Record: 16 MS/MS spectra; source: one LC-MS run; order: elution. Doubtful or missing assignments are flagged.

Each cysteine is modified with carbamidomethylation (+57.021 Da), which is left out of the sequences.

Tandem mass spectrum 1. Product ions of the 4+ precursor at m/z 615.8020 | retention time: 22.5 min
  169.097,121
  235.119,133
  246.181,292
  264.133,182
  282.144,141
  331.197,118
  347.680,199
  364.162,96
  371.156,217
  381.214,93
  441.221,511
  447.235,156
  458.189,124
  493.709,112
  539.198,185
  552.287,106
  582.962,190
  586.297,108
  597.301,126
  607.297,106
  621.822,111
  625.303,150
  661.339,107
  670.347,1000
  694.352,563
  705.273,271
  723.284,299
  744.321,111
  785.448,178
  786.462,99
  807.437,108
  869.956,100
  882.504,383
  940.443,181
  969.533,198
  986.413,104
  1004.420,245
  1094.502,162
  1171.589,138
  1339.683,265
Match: RSS(+79.97)QPSPTTVPASDSPPAKQDVK
Match confidence: about even, 45%
Other possibilities: RS(+79.97)SQPSPTTVPASDSPPAKQDVK (about even, 45%)
Assignments, assuming the first:
- internal-PA, 169.10
- y2, 246.18
- internal-PSP-H2O, 264.13
- internal-PSP, 282.14
- internal-PASD, 371.16
- b4-H3PO4, 441.22
- y13(3+), 447.24
- internal-PASDS, 458.19
- b4, 539.20
- y11(2+), 586.30
- y12(2+), 621.82
- b6-H3PO4, 625.30
- y13-H2O(2+), 661.34
- y13(2+), 670.35
- b6-H2O, 705.27
- b6, 723.28
- y7, 785.45
- y8, 882.50
- y9, 969.53
- b9-H2O, 1004.42
- y11, 1171.59
- y13, 1339.68

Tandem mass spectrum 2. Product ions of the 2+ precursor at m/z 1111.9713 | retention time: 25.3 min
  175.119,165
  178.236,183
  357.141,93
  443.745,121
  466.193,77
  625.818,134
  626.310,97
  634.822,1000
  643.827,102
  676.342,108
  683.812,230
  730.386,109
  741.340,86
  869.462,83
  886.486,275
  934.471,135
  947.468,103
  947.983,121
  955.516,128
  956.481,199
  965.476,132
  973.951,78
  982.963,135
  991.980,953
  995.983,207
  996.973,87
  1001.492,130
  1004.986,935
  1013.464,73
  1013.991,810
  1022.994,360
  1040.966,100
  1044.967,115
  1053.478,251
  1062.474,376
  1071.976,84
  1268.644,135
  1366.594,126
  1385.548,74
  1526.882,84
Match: DTASLSTT(+79.97)PSES(+79.97)PRAQATSR
Match confidence: less likely, 35%
Other possibilities: DTAS(+79.97)LSTTPSES(+79.97)PRAQATSR (less likely, 10%); DTASLS(+79.97)TTPSES(+79.97)PRAQATSR (less likely, 5%); other (about even, 50%)
Assignments, assuming the first:
- y1, 175.12
- b4-H2O, 357.14
- y12-H3PO4(2+), 634.82
- y12(2+), 683.81
- y8-NH3, 869.46
- y8, 886.49
- y9-H3PO4, 955.52
- y9, 1053.48
- y12-H3PO4, 1268.64
- y12, 1366.59

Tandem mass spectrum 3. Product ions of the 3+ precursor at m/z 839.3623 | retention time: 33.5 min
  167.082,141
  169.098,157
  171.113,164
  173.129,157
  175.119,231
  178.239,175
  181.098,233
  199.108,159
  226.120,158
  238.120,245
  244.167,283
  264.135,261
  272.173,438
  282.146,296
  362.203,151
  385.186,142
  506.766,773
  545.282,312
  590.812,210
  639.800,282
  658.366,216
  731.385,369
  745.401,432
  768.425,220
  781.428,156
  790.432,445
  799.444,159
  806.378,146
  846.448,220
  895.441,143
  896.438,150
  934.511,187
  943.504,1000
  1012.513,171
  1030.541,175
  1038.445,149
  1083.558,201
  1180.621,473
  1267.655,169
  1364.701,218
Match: AAPTTSSSSS(+79.97)PPSPAS(+79.97)PTSLNQGAR
Match confidence: less likely, 35%
Other possibilities: AAPTTS(+79.97)SSSSPPSPAS(+79.97)PTSLNQGAR (less likely, 15%); AAPTTSS(+79.97)SSSPPSPAS(+79.97)PTSLNQGAR (less likely, 10%); AAPTTSSS(+79.97)SSPPSPAS(+79.97)PTSLNQGAR (less likely, 10%); other (less likely, 30%)
Assignments, assuming the first:
- internal-AP, 169.10
- internal-PT-CO, 171.11
- y1, 175.12
- internal-PT-H2O, 181.10
- internal-PT, 199.11
- internal-PPS-H2O, 264.14
- internal-PPS, 282.15
- y10-H3PO4(2+), 506.77
- y5, 545.28
- y12-H3PO4(2+), 590.81
- y12(2+), 639.80
- y6, 658.37
- y15-H3PO4(2+), 731.39
- y7, 745.40
- y8, 846.45
- y9, 943.50
- y11-H3PO4, 1083.56
- y12-H3PO4, 1180.62
- y13-H3PO4, 1267.66
- y14-H3PO4, 1364.70

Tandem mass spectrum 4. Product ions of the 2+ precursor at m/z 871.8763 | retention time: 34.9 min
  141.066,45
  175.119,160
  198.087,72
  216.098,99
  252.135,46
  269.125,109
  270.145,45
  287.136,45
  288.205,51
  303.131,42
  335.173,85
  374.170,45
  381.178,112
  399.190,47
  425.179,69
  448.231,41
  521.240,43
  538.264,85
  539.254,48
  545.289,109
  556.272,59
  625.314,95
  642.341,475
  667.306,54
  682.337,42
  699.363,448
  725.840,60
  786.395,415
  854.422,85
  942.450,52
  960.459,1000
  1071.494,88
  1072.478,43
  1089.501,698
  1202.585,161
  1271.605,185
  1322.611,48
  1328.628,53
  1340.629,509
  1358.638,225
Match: ASQSS(+79.97)LESSSGPPCIR
Match confidence: highly likely, 95%
Mass error: +2.2 ppm
Assignments:
- b2-H2O, 141.07
- y1, 175.12
- internal-SQ-H2O, 198.09
- internal-SQ, 216.10
- internal-GPP, 252.14
- b3-H2O, 269.13
- b3, 287.14
- y2, 288.21
- internal-SQS, 303.13
- b4, 374.17
- y3, 448.23
- y4, 545.29
- b6-H3PO4, 556.27
- y5-NH3, 625.31
- y5, 642.34
- y6-NH3, 682.34
- y6, 699.36
- y7, 786.40
- y9-H2O, 942.45
- y9, 960.46
- y10-H2O, 1071.49
- y10-NH3, 1072.48
- y10, 1089.50
- y11, 1202.59
- y12-H3PO4, 1271.61
- y13-H3PO4, 1358.64

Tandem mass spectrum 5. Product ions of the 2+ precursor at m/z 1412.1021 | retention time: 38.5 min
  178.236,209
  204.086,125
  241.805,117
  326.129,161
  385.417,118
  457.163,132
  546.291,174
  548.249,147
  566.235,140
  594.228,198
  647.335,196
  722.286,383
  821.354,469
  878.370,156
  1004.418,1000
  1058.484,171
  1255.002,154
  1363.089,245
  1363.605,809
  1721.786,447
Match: GMHMHQVGGS(+79.97)PPASSTSSCSLTNDVAK
Match confidence: highly likely, 85%
Other possibilities: other (less likely, 15%)
Mass error: +2.6 ppm
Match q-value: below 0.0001
Assignments:
- b3, 326.13
- b4, 457.16
- y5, 546.29
- a5, 566.24
- b5, 594.23
- y6, 647.34
- b6, 722.29
- b7, 821.35
- b8, 878.37
- b10-H3PO4, 1004.42
- precursor-H3PO4(2+), 1363.09
- y17, 1721.79

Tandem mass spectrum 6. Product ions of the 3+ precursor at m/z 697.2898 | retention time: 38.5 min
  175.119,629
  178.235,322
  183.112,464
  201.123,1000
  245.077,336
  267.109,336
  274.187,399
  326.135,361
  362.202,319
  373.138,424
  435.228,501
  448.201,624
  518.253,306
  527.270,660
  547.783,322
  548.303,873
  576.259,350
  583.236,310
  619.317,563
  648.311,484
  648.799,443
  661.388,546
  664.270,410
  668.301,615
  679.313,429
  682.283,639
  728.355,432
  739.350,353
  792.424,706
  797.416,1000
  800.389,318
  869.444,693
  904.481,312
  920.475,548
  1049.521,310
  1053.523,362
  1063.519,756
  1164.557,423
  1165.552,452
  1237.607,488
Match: GHSETSTLS(+79.97)SQPS(+79.97)IDEVR
Match confidence: less likely, 20%
Other possibilities: GHSETST(+79.97)LSSQPS(+79.97)IDEVR (less likely, 10%); GHSETS(+79.97)TLSSQPS(+79.97)IDEVR (less likely, 10%); GHSETSTLSS(+79.97)QPS(+79.97)IDEVR (less likely, 5%); other (about even, 55%)
Assignments, assuming the first:
- y1, 175.12
- y2, 274.19
- y7(2+), 448.20
- y4, 518.25
- b7-H2O, 682.28
- y7-H3PO4, 797.42
Probably mixed in: EVDEQMLSVQSK/2 at m/z 696.84, with y3 362.20, y5 548.30, y6 661.39, y7 792.42, y10 1164.56

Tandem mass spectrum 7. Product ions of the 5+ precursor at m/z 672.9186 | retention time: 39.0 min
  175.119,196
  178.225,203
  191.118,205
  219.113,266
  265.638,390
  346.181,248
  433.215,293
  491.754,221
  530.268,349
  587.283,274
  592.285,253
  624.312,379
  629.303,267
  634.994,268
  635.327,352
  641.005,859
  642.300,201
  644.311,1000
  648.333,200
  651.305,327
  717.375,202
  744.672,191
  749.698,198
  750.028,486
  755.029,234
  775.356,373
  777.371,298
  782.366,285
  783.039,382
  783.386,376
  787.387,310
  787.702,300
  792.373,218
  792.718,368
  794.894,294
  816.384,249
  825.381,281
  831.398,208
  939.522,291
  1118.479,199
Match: GAPPAREPELS(+79.97)HSGSERPEHTGLLMGGPSGGGR
Match confidence: less likely, 20%
Other possibilities: GAPPAREPELSHS(+79.97)GSERPEHTGLLMGGPSGGGR (less likely, 15%); GAPPAREPELSHSGS(+79.97)ERPEHTGLLMGGPSGGGR (less likely, 10%); GAPPAREPELSHSGSERPEHT(+79.97)GLLMGGPSGGGR (less likely, 5%); other (about even, 50%)
Assignments, assuming the first:
- y1, 175.12
- y6(2+), 265.64
- y4, 346.18
- y5, 433.22
- y6, 530.27
- y7, 587.28
- y8, 644.31
- y9, 775.36

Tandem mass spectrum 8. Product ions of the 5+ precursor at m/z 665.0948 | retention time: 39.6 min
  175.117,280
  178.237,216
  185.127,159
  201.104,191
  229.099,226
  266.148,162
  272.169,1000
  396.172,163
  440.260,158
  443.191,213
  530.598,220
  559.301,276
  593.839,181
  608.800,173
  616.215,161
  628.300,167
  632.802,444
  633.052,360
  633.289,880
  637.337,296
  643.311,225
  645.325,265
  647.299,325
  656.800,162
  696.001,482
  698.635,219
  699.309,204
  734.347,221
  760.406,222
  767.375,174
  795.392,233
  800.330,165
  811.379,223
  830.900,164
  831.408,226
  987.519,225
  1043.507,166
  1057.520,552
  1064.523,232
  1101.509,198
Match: HSSDINHLVTQGRESPEGSY(+79.97)TDDANQEVR
Match confidence: about even, 50%
Other possibilities: other (about even, 50%)
Assignments:
- y1, 175.12
- y4(2+), 266.15
- b7(2+), 396.17
- y5-NH3, 628.30
- y5, 645.33

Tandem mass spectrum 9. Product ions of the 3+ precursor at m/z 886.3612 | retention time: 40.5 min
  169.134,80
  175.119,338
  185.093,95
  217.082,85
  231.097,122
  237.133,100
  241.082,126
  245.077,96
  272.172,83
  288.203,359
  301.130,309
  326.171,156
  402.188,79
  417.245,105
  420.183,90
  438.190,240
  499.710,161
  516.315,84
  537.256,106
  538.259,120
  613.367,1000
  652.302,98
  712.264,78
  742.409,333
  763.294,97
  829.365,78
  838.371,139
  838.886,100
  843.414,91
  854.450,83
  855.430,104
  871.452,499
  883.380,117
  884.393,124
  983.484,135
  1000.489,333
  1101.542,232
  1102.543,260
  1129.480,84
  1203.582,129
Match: YHHVNS(+79.97)YDEDDTTEEEPVEIR
Match confidence: highly likely, 95%
Mass error: +0.6 ppm
Assignments:
- y1, 175.12
- internal-DT, 217.08
- internal-TE, 231.10
- internal-HV, 237.13
- internal-DE, 245.08
- y2, 288.20
- b2, 301.13
- internal-EPV, 326.17
- y3, 417.25
- b3, 438.19
- b8-H3PO4(2+), 499.71
- y4, 516.32
- b4, 537.26
- y5, 613.37
- y6, 742.41
- y7, 871.45
- b7-H3PO4, 883.38
- y8, 1000.49
- y9, 1101.54
- y9 13C, 1102.54

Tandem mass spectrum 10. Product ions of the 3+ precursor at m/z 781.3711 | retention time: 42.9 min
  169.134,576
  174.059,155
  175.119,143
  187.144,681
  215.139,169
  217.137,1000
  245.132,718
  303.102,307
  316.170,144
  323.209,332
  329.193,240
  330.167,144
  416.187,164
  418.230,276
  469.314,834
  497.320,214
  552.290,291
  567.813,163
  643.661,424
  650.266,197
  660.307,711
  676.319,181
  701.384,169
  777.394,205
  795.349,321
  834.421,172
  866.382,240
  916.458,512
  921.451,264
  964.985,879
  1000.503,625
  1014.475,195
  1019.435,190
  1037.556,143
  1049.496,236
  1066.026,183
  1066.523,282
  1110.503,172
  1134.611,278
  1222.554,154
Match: IMAPPERDMS(+79.97)PPEGDVAPPKK
Match confidence: highly likely, 90%
Mass error: +2.9 ppm
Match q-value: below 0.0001
Assignments:
- a2, 217.14
- b2, 245.13
- b3, 316.17
- internal-PPK, 323.21
- y4, 469.31
- y11(2+), 567.81
- y18(3+), 676.32
- y17-H3PO4(2+), 916.46
- y18-H3PO4(2+), 964.99
- y19-H3PO4(2+), 1000.50
- y10, 1037.56
- y19(2+), 1049.50
- y20-H3PO4(2+), 1066.03
- y20-H3PO4(2+) 13C, 1066.52
- b10-H3PO4, 1110.50
- y11, 1134.61

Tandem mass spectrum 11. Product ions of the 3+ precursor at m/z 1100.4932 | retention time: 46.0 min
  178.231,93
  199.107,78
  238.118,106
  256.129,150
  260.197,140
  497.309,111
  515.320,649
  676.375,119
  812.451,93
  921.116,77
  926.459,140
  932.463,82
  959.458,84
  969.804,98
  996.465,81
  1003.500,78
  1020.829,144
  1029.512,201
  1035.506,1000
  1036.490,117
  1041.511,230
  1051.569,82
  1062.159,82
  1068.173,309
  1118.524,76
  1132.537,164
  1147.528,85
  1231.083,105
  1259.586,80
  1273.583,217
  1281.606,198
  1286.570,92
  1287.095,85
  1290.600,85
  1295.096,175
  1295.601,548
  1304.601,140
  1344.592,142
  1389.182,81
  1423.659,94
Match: no peptide assigned

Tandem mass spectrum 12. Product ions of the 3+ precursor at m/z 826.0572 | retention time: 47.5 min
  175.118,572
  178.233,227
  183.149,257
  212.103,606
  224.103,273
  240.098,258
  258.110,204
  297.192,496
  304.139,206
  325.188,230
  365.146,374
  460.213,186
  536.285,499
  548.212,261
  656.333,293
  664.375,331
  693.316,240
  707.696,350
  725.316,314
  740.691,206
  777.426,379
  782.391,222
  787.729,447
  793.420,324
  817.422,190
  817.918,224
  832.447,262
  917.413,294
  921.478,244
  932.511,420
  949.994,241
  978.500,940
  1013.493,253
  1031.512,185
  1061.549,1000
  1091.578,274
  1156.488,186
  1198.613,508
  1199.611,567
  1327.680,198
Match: EQPGS(+79.97)PHSVSGEILGQEKPTYR
Match confidence: more likely than not, 80%
Other possibilities: EQPGSPHSVS(+79.97)GEILGQEKPTYR (less likely, 5%); EQPGSPHS(+79.97)VSGEILGQEKPTYR (less likely, 5%)
Assignments, assuming the first:
- y1, 175.12
- b2-H2O, 240.10
- b2, 258.11
- y4, 536.29
- y5, 664.38
- y6, 793.42
- y15(2+), 832.45
- y7, 921.48
- y8, 978.50
- y9, 1091.58

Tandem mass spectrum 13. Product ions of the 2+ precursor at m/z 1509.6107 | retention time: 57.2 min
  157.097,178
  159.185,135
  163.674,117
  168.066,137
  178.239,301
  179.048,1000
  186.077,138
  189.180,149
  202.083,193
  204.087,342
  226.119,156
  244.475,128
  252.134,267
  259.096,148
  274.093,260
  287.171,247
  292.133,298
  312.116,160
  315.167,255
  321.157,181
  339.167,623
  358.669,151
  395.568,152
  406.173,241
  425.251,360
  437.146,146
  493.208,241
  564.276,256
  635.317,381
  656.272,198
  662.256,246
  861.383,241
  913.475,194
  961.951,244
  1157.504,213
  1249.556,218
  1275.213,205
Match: S(+79.97)PATPQAKPDGAAGMAAEEEEDEYSGGLC
Match confidence: about even, 50%
Other possibilities: SPAT(+79.97)PQAKPDGAAGMAAEEEEDEYSGGLC (about even, 40%)
Assignments, assuming the first:
- y1, 179.05
- internal-SGG, 202.08
- internal-PQ, 226.12
- y2, 292.13
- internal-SGGL, 315.17
- b4-H3PO4, 339.17
- y4, 406.17
- internal-PQAK, 425.25
- b4, 437.15
- y5, 493.21
- b6-H3PO4, 564.28
- b7-H3PO4, 635.32
- y6, 656.27
- b6, 662.26
- b8, 861.38

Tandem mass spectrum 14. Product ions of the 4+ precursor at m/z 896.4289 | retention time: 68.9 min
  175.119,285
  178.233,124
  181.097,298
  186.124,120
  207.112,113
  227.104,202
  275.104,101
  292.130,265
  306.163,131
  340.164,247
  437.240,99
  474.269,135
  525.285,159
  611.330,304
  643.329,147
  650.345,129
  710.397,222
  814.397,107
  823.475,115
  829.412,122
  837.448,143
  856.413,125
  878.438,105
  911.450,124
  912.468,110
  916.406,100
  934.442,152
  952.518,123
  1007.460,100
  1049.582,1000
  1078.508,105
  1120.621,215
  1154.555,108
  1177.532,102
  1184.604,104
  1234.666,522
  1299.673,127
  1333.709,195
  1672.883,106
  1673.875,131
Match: YQDEDTPPLEHS(+79.97)PAHLPNQVNAPELVHVAER
Match confidence: about even, 50%
Other possibilities: YQDEDT(+79.97)PPLEHSPAHLPNQVNAPELVHVAER (less likely, 35%)
Assignments, assuming the first:
- y1, 175.12
- internal-PE, 227.10
- b2-NH3, 275.10
- b2, 292.13
- y5(2+), 306.16
- internal-PNQ, 340.16
- internal-PPLE, 437.24
- y4, 474.27
- y9(2+), 525.29
- y5, 611.33
- y6, 710.40
- y7, 823.48
- y8, 952.52
- y9, 1049.58
- y10, 1120.62
- y11, 1234.67
- y12, 1333.71
- y15, 1672.88
- y15 13C, 1673.88

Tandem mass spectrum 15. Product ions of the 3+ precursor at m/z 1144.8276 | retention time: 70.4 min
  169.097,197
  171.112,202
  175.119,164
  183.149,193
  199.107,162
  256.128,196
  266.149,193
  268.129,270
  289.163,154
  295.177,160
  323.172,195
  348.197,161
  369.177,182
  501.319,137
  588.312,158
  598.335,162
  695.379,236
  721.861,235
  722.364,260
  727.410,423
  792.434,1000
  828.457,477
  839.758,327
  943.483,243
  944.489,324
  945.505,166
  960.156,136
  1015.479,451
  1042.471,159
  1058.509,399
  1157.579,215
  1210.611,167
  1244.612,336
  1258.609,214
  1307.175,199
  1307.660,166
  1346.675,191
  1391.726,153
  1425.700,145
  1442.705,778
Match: LDGETAS(+79.97)DSESRAET(+79.97)APLPTSVDDTPEVLNR
Match confidence: less likely, 10%
Other possibilities: LDGETAS(+79.97)DSES(+79.97)RAETAPLPTSVDDTPEVLNR (less likely, 10%); LDGETAS(+79.97)DS(+79.97)ESRAETAPLPTSVDDTPEVLNR (less likely, 10%); LDGET(+79.97)ASDSESRAET(+79.97)APLPTSVDDTPEVLNR (less likely, 10%); other (about even, 60%)
Assignments, assuming the first:
- y1, 175.12
- b3-H2O, 268.13
- y2, 289.16
- y4, 501.32
- y13(2+), 721.86
- y13(2+) 13C, 722.36
- y6, 727.41
- y7, 828.46
- y8, 943.48
- y9, 1058.51
- y10, 1157.58
- y11, 1244.61
- y13, 1442.71

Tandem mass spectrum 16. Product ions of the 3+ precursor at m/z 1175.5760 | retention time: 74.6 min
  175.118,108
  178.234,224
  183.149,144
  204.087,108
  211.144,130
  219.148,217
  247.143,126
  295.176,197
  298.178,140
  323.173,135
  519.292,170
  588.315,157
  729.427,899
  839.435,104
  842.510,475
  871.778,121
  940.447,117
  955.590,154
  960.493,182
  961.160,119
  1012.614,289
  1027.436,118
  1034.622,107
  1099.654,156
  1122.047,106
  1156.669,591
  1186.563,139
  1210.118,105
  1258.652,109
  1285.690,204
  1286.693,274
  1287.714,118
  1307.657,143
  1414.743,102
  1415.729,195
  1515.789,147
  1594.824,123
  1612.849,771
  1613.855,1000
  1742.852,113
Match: FVSDS(+79.97)PKDAKEPLSTTEPTEEGSGILPLGSVTR
Match confidence: more likely than not, 65%
Other possibilities: FVS(+79.97)DSPKDAKEPLSTTEPTEEGSGILPLGSVTR (less likely, 15%); FVSDSPKDAKEPLS(+79.97)TTEPTEEGSGILPLGSVTR (less likely, 5%); other (less likely, 15%)
Assignments, assuming the first:
- y1, 175.12
- internal-PL-CO, 183.15
- internal-PL, 211.14
- a2, 219.15
- b2, 247.14
- internal-PLS, 298.18
- y5, 519.29
- y7, 729.43
- y8, 842.51
- y9, 955.59
- y10, 1012.61
- y11, 1099.65
- y12, 1156.67
- b11-H3PO4, 1186.56
- y13, 1285.69
- y13 13C, 1286.69
- y14, 1414.74
- y15, 1515.79
- y16-H2O, 1594.82
- y16, 1612.85
- y16 13C, 1613.86

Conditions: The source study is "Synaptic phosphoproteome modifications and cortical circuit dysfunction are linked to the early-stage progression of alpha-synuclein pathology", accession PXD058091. Material from Mus musculus was analysed. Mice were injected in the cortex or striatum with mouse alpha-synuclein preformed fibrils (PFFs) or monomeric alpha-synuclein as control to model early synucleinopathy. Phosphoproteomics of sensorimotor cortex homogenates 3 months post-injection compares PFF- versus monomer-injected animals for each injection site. Protease for the digest: trypsin. Instrument: Orbitrap Fusion Lumos, HCD.